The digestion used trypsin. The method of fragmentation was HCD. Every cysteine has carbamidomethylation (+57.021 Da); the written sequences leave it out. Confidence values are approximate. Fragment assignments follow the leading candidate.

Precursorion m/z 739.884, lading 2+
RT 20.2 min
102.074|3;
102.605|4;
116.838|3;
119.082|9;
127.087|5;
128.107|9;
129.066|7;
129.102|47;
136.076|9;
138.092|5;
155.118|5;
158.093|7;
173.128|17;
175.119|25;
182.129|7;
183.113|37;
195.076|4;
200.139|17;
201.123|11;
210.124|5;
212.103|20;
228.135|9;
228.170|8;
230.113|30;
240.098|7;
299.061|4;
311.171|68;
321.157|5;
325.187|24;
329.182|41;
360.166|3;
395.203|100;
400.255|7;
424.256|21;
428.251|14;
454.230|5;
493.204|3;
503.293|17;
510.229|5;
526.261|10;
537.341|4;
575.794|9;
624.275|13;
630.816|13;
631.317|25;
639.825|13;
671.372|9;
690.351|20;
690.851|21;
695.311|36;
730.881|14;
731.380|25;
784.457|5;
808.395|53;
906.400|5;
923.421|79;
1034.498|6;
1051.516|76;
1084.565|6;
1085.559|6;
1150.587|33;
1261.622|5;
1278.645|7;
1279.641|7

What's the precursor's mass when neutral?
(m/z − 1.00728) × 2 = 1477.753 Da.

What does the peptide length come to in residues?
13 residues in total.

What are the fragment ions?
175.119 = y1+ +R, 395.203 = y3+ +GY, 510.229 = y4+ +D, 624.275 = y5+ +N, 695.311 = y6+ +A, 808.395 = y7+ +L, 923.421 = y8+ +D, 1051.516 = y9+ +K, 526.261 = y9++, 1150.587 = y10+ +V, 575.794 = y10++, 1278.645 = y11+ +Q, 639.825 = y11++, 690.351 = y12++ +T, 201.123 = b2+ +VT, 329.182 = b3+ +Q, 428.251 = b4+ +V, 671.372 = b6+ +KD, 784.457 = b7+ +L, 1084.565 = b10+ +AND, 158.093 = y1-NH3+, 321.157 = y2-NH3+, 493.204 = y4-NH3+, 906.400 = y8-NH3+, 1034.498 = y9-NH3+, 1261.622 = y11-NH3+, 630.816 = y11-H2O++, 631.317 = y11-NH3++, 183.113 = b2-H2O+, 311.171 = b3-H2O+, 173.128 = a2+, 400.255 = a4+, 730.881 = prec-H2O++, 200.139 = int QV-CO, 212.103 = int TQ-H2O, 228.135 = int QV, 228.170 = int VK, 230.113 = int TQ, 136.076 = Y immonium, 690.851 = y12++ M+1, 1279.641 = y11+ M+1

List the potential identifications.
VTQVKDLANDGYR
Est. probability: 99%
Not ruled out: none close